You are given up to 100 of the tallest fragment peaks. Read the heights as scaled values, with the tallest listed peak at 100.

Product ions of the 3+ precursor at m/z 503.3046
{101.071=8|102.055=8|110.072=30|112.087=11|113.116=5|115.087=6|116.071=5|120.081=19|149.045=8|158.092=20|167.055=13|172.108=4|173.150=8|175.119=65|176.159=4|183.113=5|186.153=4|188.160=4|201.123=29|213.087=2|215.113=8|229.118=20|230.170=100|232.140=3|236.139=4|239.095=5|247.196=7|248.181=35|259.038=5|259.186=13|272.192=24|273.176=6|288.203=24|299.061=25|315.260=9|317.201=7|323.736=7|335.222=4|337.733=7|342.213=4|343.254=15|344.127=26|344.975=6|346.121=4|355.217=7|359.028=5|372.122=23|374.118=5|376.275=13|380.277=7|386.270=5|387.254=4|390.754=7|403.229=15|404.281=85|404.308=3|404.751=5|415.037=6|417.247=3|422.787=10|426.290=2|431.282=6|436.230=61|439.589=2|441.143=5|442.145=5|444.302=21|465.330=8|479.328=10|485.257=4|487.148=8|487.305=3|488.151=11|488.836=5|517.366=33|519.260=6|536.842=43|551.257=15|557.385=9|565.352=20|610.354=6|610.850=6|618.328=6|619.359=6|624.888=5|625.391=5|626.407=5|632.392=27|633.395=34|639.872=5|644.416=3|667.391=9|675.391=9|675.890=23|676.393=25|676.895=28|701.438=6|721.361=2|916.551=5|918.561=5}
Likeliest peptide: (tmt)-SK(tmt)IGIN(deam)GFGR
How sure: very strong
Mods: a TMT 6/10/11-plex tag on the N-terminus, a TMT 6/10/11-plex tag on K2 and deamidation on N6
Elemental formula: C62[13C]8H116N16[15N]2O18
Calculated monoisotopic mass: 1506.8924 Da
Mass error: -0.3 ppm
Explained intensity: 31%
Cleavages seen: 9 of 9
Protein: Glyceraldehyde-3-phosphate dehydrogenase (D7RF64)
Neutral mass: 1506.892 Da
Order not fixed by the main ion series: none
Labelled peaks: intact tag at 230.170, y(1) at 175.119, y(4) at 436.230, b(6)++ at 536.842, y(1)-NH3 at 158.092, b(7)++ at 565.352, imm. F at 120.081, y(5) at 551.257, imm. R-NH3 at 112.087, b(5)++ at 479.328, b(4)++ at 422.787, b(9)++ at 667.391, y(2)-NH3 at 215.113, b(1) at 317.201, b(2)++ at 337.733, y(2) at 232.140, y(7) at 721.361

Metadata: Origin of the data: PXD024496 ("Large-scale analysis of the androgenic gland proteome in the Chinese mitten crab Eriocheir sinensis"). Sample organism: Eriocheir sinensis. Proteome profiling of the androgenic gland of the Chinese mitten crab, part of a genome project that combined multiple omics to study sexual development. Androgenic gland samples from three crabs were analysed with no experimental groups. The protein sample was treated with trypsin for digestion. Instrument: Q Exactive HF, HCD.